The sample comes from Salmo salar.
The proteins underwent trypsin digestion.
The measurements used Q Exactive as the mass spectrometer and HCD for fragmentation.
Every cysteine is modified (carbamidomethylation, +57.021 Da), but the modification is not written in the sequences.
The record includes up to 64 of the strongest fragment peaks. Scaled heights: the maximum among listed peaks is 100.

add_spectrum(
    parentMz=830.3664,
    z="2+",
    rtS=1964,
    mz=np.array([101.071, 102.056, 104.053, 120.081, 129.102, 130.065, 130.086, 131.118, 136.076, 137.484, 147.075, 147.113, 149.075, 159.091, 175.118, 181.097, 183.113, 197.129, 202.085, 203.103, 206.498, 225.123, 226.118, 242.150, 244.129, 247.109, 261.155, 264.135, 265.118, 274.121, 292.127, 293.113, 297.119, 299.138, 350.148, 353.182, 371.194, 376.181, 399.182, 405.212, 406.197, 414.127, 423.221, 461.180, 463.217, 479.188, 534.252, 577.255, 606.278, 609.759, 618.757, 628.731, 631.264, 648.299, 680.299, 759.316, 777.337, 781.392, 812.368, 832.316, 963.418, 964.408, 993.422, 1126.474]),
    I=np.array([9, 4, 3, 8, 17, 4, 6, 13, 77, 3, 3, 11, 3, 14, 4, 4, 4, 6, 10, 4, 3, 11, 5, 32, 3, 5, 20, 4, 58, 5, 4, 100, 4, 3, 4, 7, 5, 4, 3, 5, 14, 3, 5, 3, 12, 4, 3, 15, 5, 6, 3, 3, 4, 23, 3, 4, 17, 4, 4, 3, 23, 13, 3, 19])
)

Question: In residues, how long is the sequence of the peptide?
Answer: Length: 13 residues.

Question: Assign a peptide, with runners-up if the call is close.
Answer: YELQYWEANSDNK
Match probability: 99%

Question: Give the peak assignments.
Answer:
293.113: b2
136.076: Y immonium
265.118: a2
242.150: internal LQ
963.418: y8
648.299: y6
261.155: y2
1126.474: y9
777.337: y7
129.102: y1-18
577.255: y5
159.091: W immonium
406.197: b3
463.217: y4
147.113: y1
101.071: Q immonium
353.182: internal ELQ-18
130.086: y1-17
405.212: internal LQY
371.194: internal ELQ
292.127: internal QY
350.148: internal YW
631.264: y6-17
759.316: y7-18
264.135: internal QY-28
376.181: y3
102.056: E immonium
534.252: b4
244.129: y2-17
618.757: y10-18(2+)
680.299: b5-17